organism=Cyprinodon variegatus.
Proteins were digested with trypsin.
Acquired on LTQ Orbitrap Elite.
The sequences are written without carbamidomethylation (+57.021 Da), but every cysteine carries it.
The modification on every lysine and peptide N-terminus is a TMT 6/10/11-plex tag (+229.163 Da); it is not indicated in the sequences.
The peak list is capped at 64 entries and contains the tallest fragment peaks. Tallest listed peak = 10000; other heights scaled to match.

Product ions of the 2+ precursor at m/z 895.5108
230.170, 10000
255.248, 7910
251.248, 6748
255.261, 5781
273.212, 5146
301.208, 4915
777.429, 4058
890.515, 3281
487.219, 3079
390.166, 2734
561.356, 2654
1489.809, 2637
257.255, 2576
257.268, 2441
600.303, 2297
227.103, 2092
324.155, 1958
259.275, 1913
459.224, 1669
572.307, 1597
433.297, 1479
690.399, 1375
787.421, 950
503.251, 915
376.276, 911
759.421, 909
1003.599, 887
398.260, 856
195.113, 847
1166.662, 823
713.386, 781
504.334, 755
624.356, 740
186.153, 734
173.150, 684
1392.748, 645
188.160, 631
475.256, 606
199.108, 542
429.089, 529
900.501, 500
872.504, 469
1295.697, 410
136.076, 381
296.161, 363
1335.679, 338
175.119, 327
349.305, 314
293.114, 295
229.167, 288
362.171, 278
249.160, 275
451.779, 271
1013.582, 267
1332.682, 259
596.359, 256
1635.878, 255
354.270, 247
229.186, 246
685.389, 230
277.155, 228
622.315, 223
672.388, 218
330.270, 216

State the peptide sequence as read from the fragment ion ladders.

The precursor ion at m/z 895.5108 carries charge 2+, so its neutral mass is 1789.007 Da.

Start at 19.018 (water plus a proton) and follow the y series from the C-terminus:
y1 376.276: +357.258 = K(+229.16)
y2 433.297: +57.021 = G
y3 504.334: +71.037 = A
y4 561.356: +57.022 = G
y5 690.399: +129.043 = E
y6 777.429: +87.030 = S
y7 890.515: +113.086 = L/I
y8 1003.599: +113.084 = L/I
y9 1166.662: +163.063 = Y
y10 1295.697: +129.035 = E
y11 1392.748: +97.051 = P
y12 1489.809: +97.061 = P
Final y -> MH+: 300.21 = A with the terminal +229.16

From a start of one proton (1.007), the b ions read from the N-terminal end:
b1 301.208: +300.201 = A with the terminal +229.16
b2 398.260: +97.052 = P
b4 624.356: +226.096 = a gap that may be E + P (this step gives no order)
b5 787.421: +163.065 = Y
b6 900.501: +113.080 = L/I
b7 1013.582: +113.081 = L/I

matched_peptide = APPEYIISEGAGK; calculated_mass = 1789.003 Da. The mass differences alone cannot distinguish L from I.

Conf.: 99%
Fragment matches: y1 (376.276), y2 (433.297), y3 (504.334), y4 (561.356), y5 (690.399), y6 (777.429), y7 (890.515), y8 (1003.599), y9 (1166.662), y10 (1295.697), y11 (1392.748), y12 (1489.809), b1 (301.208), b2 (398.260), b4 (624.356), b5 (787.421), b6 (900.501), b7 (1013.582), y5-18 (672.388), y6-18 (759.421), y7-18 (872.504), a1 (273.212), a4 (596.359), int(PPE) (324.155), int(PEY) (390.166), int(PPEY) (487.219), int(PEYI) (503.251), int(PPEYI) (600.303), int(PPEYII) (713.386), Y immonium (136.076), tag ion (230.170)